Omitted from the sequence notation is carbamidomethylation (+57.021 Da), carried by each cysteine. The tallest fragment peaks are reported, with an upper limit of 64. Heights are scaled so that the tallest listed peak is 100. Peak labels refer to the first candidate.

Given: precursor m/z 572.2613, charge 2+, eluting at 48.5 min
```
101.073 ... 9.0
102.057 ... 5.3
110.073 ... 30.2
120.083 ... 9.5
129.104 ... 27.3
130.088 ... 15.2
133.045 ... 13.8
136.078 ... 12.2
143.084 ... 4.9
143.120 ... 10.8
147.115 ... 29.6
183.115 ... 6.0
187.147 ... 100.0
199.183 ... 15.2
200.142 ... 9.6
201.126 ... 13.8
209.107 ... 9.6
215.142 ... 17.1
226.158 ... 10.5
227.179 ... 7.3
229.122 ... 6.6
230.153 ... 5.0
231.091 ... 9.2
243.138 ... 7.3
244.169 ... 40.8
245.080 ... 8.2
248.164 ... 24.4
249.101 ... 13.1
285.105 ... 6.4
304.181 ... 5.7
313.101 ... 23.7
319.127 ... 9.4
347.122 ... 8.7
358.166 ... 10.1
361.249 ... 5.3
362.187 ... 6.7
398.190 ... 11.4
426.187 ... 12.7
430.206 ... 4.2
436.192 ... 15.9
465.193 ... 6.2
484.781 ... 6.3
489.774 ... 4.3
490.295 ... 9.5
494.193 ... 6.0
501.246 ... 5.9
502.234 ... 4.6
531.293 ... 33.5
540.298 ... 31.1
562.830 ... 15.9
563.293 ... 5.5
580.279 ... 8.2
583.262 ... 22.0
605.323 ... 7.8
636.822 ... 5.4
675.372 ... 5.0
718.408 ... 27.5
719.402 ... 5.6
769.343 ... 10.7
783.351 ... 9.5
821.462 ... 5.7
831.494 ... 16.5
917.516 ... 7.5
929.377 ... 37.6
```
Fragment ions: [(147.115, "y(1)"), (436.192, "y(3)"), (583.262, "y(4)"), (769.343, "y(5)"), (929.377, "y(6)"), (465.193, "y(6)^2+"), (215.142, "b(2)"), (129.104, "y(1)-H2O"), (130.088, "y(1)-NH3"), (187.147, "a(2)"), (494.193, "int. CWF"), (102.057, "imm. E"), (120.083, "imm. F"), (133.045, "imm. C(cam)")]
Match: TICWFCEK (99%)
Elemental formula: C51H74N12O14S2; Monoisotopic mass: 1142.4889 Da; Precursor error: +16.7 ppm; Bond coverage: 5 of 7; Organism: Brochothrix thermosphacta; Observed mass: 1142.508 Da

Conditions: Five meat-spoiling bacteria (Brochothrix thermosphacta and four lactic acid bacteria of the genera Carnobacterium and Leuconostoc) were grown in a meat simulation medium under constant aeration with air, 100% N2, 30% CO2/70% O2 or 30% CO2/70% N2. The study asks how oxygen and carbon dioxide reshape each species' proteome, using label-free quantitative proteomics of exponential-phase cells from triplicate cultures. The sample: material: bacterial cells; medium: meat simulation medium; time: exponential growth phase. Protein cleavage by trypsin. Mass spectrometer: Q Exactive HF-X. Fragmentation method: HCD.